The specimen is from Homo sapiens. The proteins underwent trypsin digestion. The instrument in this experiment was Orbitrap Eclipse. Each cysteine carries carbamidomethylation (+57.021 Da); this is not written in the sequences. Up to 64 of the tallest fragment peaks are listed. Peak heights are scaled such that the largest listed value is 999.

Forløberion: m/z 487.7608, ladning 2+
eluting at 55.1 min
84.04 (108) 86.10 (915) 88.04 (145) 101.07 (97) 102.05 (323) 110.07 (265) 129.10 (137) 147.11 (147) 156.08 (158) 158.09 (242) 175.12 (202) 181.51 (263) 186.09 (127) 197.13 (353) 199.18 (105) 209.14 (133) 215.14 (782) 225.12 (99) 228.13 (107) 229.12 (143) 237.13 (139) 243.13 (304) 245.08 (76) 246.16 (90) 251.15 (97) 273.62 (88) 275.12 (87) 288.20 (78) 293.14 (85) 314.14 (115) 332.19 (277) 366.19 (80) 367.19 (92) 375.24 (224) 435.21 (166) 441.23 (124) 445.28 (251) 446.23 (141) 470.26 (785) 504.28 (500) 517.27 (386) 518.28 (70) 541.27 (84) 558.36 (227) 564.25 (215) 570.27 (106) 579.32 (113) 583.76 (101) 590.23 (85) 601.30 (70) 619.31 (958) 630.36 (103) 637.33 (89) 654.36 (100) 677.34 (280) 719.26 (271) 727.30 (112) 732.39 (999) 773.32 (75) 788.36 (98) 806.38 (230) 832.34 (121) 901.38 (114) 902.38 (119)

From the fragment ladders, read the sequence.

The precursor has m/z 487.7608 and charge 2+, which gives a neutral mass of 973.507 Da.

y series, read from the C-terminus, beginning at water plus a proton (19.018):
y1 175.12: +156.10 = R
y2 288.20: +113.08 = L/I
y3 375.24: +87.04 = S
y4 504.28: +129.04 = E
y5 619.31: +115.03 = D
y6 732.39: +113.08 = L/I
The last y ion falls 242.12 short of MH+, which corresponds to a mass that would fit E + L/I, or K + N

Combined: (242.12 Da)LDESLR. These steps give only the mass of each gap. Each L may be isoleucine.

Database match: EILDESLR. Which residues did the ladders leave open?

- EI: calculated 242.127, observed 242.12
The peptide's calculated mass is 973.508 Da.

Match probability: 99%
Assignments:
mz,ion
84.04,E-H2O immonium
86.10,L/I immonium
88.04,D immonium
102.05,a1
158.09,y1-NH3
175.12,y1
215.14,a2
225.12,b2-H2O
229.12,internal LD
243.13,b2
245.08,internal DE
288.20,y2
375.24,y3
504.28,y4
601.30,y5-H2O
619.31,y5
732.39,y6
Probably co-isolated: NAQLNIELEAAHH [z=3] - y1 156.08, b2 186.09, y2 293.14, b3 314.14, y4 435.21, y5 564.25, b6 654.36, y6 677.34, y7 806.38